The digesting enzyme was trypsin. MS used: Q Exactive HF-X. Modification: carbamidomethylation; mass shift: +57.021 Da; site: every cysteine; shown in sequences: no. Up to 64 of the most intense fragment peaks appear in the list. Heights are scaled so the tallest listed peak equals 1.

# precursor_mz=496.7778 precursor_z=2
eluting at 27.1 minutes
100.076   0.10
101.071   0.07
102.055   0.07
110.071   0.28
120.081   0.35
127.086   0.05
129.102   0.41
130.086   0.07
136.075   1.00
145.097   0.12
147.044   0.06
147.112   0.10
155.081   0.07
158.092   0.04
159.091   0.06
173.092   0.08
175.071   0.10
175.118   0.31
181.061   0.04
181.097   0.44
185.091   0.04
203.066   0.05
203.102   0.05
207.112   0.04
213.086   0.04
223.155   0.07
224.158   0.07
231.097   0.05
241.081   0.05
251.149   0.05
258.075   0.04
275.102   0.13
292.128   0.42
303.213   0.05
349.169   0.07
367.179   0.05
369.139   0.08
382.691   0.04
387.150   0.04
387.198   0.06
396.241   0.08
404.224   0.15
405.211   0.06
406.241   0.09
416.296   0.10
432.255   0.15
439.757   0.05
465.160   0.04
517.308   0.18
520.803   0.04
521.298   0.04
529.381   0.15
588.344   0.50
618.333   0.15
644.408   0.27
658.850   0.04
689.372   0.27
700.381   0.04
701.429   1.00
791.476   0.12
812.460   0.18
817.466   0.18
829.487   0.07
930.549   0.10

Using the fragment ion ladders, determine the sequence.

Precursor m/z 496.7778 at 2+ works out to 991.541 Da neutral mass.

In the y series, reading runs from the C-terminus and begins at water plus a proton (19.018):
y1 175.118: +156.100 = R
y3 404.224: +229.106 = a gap (could be Q + T, in either order)
y4 517.308: +113.084 = L/I
y5 588.344: +71.036 = A
y6 701.429: +113.085 = L/I
y7 829.487: +128.058 = Q
Gap between the last y ion and the whole peptide (MH+): 163.06 = Y

For the b series, read from the N-terminus and start from a proton (1.007):
b2 292.128: +291.121 = a gap (could be Q + Y, in either order)
b3 405.211: +113.083 = L/I

Putting the steps together: YQLAL{229.106}R. This is not a full sequence. L is written for L/I.

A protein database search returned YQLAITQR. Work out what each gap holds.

229.106: TQ, 229.106 by calculation
Its calculated mass is 991.545 Da, and the precursor gives 991.541.

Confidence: firm
Peak identities: 101.071 Q immonium, 136.075 Y immonium, 158.092 y1-17, 175.118 y1, 275.102 b2-17, 292.128 b2, 387.198 b3-18, 404.224 y3, 405.211 b3, 406.241 y7-18^2+, 517.308 y4, 588.344 y5, 701.429 y6, 812.460 y7-17, 829.487 y7